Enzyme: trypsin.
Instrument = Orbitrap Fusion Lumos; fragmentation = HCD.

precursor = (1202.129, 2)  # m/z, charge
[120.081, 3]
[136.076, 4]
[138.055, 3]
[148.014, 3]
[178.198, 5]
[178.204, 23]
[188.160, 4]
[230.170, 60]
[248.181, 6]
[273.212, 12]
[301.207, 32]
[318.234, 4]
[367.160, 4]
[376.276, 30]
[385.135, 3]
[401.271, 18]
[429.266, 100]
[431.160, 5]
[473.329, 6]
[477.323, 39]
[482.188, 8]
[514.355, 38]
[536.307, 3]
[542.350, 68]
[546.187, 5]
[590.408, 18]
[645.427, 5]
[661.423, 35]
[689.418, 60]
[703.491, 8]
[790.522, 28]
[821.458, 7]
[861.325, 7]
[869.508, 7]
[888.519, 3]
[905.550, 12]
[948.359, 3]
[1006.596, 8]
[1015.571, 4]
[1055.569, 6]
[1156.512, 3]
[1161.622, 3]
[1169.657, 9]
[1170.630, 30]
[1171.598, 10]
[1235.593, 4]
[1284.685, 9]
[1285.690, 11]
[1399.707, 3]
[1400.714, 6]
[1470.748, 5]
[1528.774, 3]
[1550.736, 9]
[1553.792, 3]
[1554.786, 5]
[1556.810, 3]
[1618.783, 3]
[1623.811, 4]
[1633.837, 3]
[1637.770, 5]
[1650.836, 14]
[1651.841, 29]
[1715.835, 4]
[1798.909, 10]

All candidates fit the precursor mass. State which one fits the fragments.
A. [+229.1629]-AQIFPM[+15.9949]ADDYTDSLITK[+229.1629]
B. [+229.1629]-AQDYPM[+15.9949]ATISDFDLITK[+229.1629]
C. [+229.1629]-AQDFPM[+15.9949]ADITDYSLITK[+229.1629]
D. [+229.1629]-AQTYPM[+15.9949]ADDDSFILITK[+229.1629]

[+229.1629]-AQIFPM[+15.9949]ADDYTDSLITK[+229.1629], labeled A.

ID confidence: very strong, 99%
Annotated peaks:
376.276: y1+
477.323: y2+
590.408: y3+
703.491: y4+
790.522: y5+
905.550: y6+
1006.596: y7+
1169.657: y8+
1284.685: y9+
1399.707: y10+
1470.748: y11+
301.207: b1+
429.266: b2+
542.350: b3+
689.418: b4+
888.519: y6-NH3+
1553.792: y12-CH4SO+
1650.836: y13-CH4SO+
869.508: b6-CH4SO+
1055.569: b8-CH4SO+
273.212: a1+
401.271: a2+
514.355: a3+
661.423: a4+
431.160: internal-PM[+15.9949]AD
546.187: internal-PM[+15.9949]ADD
120.081: Imm-F
136.076: Imm-Y
230.170: whole tag
1285.690: y9+ M+1
1554.786: y12-CH4SO+ M+1